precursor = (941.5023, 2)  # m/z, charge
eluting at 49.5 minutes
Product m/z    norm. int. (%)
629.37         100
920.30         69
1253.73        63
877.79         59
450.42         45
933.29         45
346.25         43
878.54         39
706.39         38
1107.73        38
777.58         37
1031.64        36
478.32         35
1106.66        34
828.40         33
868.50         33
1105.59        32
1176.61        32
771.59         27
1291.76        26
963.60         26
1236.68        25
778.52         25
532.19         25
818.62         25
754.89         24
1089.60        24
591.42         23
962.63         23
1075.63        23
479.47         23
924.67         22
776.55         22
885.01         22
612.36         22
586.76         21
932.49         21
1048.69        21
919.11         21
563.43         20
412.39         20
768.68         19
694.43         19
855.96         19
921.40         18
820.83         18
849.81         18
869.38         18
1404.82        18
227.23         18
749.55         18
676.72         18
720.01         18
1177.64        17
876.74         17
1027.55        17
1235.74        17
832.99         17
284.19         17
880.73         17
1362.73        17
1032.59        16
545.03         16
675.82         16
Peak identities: [(346.25, "y3"), (532.19, "y4"), (629.37, "y5"), (776.55, "y6"), (1105.59, "y9"), (1176.61, "y10"), (1291.76, "y11"), (1404.82, "y12"), (771.59, "y13^2"), (828.40, "y15^2"), (885.01, "y16^2"), (227.23, "b2"), (284.19, "b3"), (478.32, "b5"), (591.42, "b6"), (706.39, "b7"), (777.58, "b8"), (962.63, "b9"), (1106.66, "b11"), (1253.73, "b12"), (832.99, "b15^2"), (868.50, "b16^2"), (612.36, "y5-17"), (1089.60, "b11-17"), (1235.74, "b12-18"), (1236.68, "b12-17"), (563.43, "a6"), (932.49, "parent-18^2"), (1177.64, "y10 isotope")]
Top candidate: ILGGHLDAK[Carbamidomethyl]GSFPWQAK
Reliability: 75%
Other possibilities: other, 25%
Measured neutral mass: 1880.990 Da

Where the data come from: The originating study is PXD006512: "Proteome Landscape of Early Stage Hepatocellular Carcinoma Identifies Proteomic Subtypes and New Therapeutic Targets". Organism: Homo sapiens. Protease for the digest: trypsin. Tandem mass spectra were obtained on Orbitrap Fusion by means of HCD fragmentation. Fragments were measured at unit resolution, so match them within 0.5 m/z.